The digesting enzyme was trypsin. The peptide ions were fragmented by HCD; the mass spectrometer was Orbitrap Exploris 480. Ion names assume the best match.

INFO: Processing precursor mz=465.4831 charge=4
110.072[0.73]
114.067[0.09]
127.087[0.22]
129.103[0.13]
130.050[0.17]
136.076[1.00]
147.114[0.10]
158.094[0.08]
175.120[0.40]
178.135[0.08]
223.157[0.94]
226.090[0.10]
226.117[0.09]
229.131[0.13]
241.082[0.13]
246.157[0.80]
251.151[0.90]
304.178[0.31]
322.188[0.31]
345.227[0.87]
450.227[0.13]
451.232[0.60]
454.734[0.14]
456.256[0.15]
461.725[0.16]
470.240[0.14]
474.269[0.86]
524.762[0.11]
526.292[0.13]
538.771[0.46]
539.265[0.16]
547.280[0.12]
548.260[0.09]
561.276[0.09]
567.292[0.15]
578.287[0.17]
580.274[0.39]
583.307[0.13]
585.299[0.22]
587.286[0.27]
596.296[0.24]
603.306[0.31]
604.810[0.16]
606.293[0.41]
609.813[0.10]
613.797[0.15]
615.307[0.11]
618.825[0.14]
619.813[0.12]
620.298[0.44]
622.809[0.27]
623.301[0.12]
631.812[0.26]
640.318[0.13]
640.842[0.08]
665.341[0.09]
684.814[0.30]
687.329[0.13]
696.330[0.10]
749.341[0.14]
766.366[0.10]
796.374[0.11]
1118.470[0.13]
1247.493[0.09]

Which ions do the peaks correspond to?
110.07 immonium H
136.08 immonium Y
158.09 y1-NH3
175.12 y1
223.16 a2
226.12 b4(2+)
229.13 y2-NH3
246.16 y2
251.15 b2
304.18 b3-H2O
322.19 b3
345.23 y3
451.23 b4
456.26 y4-H2O
461.73 b8(2+)
470.24 y11(3+)
474.27 y4
547.28 b9(2+)
580.27 b5
585.30 y5-H2O
596.30 y9-NH3(2+)
603.31 y5
604.81 y9(2+)
620.30 b10-NH3(2+)
631.81 y10-NH3(2+)
640.32 y10(2+)
684.81 b11-NH3(2+)
696.33 y11-NH3(2+)
749.34 y6-NH3
766.37 y6
796.37 y13-NH3(2+)

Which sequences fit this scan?
#1 HIAEEADRK[Carbamyl]YEEVAR 90%

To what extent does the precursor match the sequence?
m/z calculated: 465.4815. Resulting error: +3.4 ppm.

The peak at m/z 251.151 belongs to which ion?
The ion observed at m/z 251.151 is b2. It represents the first 2 residues (HI), charge 1+.

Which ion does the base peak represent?
The signal at m/z 136.076 is annotated immonium Y: the immonium ion of tyrosine.